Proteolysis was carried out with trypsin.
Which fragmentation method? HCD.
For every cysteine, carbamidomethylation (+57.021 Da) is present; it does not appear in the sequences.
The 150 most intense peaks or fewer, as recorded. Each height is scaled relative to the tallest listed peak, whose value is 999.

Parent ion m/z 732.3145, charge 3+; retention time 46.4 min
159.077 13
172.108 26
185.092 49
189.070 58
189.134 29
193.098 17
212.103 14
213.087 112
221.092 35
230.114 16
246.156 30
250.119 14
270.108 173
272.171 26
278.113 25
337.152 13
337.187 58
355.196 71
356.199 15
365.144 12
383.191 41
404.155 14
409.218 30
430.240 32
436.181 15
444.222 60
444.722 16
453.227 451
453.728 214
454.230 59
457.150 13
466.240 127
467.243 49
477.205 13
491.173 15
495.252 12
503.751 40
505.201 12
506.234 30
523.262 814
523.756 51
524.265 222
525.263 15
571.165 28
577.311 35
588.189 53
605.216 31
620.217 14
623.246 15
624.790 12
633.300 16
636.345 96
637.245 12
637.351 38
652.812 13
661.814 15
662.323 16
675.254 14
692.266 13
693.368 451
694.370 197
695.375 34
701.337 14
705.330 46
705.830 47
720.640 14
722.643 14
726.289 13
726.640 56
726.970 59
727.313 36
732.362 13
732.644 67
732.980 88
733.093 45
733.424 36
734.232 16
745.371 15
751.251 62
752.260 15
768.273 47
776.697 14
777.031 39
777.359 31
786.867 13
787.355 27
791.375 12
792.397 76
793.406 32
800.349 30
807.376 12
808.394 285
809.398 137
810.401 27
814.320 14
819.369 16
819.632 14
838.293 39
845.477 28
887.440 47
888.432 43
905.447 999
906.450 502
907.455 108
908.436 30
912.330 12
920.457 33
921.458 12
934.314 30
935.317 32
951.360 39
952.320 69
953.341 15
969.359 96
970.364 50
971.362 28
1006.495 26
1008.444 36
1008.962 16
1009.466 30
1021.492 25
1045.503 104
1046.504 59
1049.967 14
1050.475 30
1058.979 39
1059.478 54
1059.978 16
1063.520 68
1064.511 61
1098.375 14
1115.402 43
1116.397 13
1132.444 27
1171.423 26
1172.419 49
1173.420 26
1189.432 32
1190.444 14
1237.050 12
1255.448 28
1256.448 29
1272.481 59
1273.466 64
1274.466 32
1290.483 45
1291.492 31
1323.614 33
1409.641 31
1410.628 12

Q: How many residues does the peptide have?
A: It has 22 residues.

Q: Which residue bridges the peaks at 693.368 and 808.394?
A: Observed difference: 115.026. Matching residue: aspartate (D). Residue mass: 115.027.

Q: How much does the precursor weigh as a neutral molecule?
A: 2193.922 Da [(m/z − 1.00728) × 3].

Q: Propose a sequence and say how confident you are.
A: MGMGNNYSGGYGTPDGLGGYGR(me) (0.99)

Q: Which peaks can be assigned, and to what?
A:
  905.447 y9
  523.262 y5
  906.450 y9 isotope
  453.227 y9 2+
  693.368 y7
  808.394 y8
  524.265 y5 isotope
  453.728 y9 2+ isotope
  694.370 y7 isotope
  270.108 int PDG
  809.398 y8 isotope
  466.240 y4
  213.087 int PD
  907.455 y9 2nd isotope
  1045.503 y11-H2O
  969.359 b10
  636.345 y6
  952.320 b10-NH3
  1063.520 y11
  1273.466 b13-NH3
  751.251 b7-NH3
  444.222 y9-H2O 2+
  1272.481 b13-H2O
  1046.504 y11-H2O isotope
  454.230 y9 2+ 2nd isotope
  726.970 precursor-NH3 3+ isotope
  189.070 b2
  726.640 precursor-NH3 3+
  588.189 b6-NH3
  970.364 b10 isotope
  1172.419 b12-NH3
  185.092 int PD-CO
  467.243 y4 isotope
  887.440 y9-H2O
  705.830 y15-H2O 2+ isotope
  768.273 b7
  705.330 y15-H2O 2+
  1290.483 b13
  383.191 int PDGL
  503.751 y10 2+
  838.293 b8-NH3
  637.351 y6 isotope
  221.092 int GY
  695.375 y7 2nd isotope
  1189.432 b12
  1274.466 b13-NH3 isotope
  1291.492 b13 isotope
  1409.641 y15-H2O
  605.216 b6
  409.218 y3
  506.234 y5-NH3
  246.156 y2
  189.134 y1
  971.362 b10 2nd isotope
  787.355 y16-NH3 2+
  810.401 y8 2nd isotope
  1006.495 y10
  1173.420 b12-NH3 isotope
  172.108 y1-NH3
  1171.423 b12-H2O
  278.113 int NY
  193.098 int GY-CO
  444.722 y9-H2O 2+ isotope
  633.300 y13-H2O 2+
  491.173 b5
  661.814 y14-H2O 2+
  752.260 b7-NH3 isotope
  1190.444 b12 isotope
  250.119 int NY-CO
  159.077 int GT
  791.375 y8-NH3
  365.144 int NYS
  912.330 b9

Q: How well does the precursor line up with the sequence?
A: From the calculated m/z, 732.3142, an error of +0.4 ppm follows.